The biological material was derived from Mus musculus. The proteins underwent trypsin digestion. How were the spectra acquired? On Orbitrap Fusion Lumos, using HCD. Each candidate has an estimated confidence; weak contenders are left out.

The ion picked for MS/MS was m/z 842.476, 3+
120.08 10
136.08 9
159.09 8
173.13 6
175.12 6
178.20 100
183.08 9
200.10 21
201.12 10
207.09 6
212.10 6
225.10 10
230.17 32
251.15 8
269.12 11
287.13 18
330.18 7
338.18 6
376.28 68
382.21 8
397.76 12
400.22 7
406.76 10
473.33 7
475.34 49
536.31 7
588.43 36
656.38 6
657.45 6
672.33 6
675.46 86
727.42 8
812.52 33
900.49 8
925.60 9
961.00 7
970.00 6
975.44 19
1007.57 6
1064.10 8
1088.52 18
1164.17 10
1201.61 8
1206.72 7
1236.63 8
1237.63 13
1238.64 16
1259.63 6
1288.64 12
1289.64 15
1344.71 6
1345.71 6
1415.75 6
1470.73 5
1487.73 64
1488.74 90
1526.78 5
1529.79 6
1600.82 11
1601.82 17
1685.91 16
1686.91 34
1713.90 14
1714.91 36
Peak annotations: y1 = 376.28, y2 = 475.34, y3 = 588.43, y4 = 675.46, y5 = 812.52, y5^2+ = 406.76, y6 = 925.60, b2 = 200.10, b3 = 287.13, b4 = 400.22, b12 = 1259.63, b14 = 1487.73, b15 = 1600.82, b16 = 1713.90, y4-18 = 657.45, y5-18^2+ = 397.76, b2-17 = 183.08, b3-18 = 269.12, b4-18 = 382.21, a16 = 1685.91, internal-SL-28 = 173.13, internal-SL = 201.12, internal-HS-18 = 207.09, internal-HS = 225.10, internal-LH = 251.15, internal-LHS = 338.18, tag ion = 230.17, b14 iso1 = 1488.74, b15 iso1 = 1601.82
First choice: AQSLLSTDREASIDILHSIVK[TMT6plex], 99%
Elemental formula: C107[13C]4H190N29[15N]O36
Explained intensity: 60%
Bonds covered: 11 of 20
Protein's organism: Mus musculus
Measured neutral mass: 2524.406 Da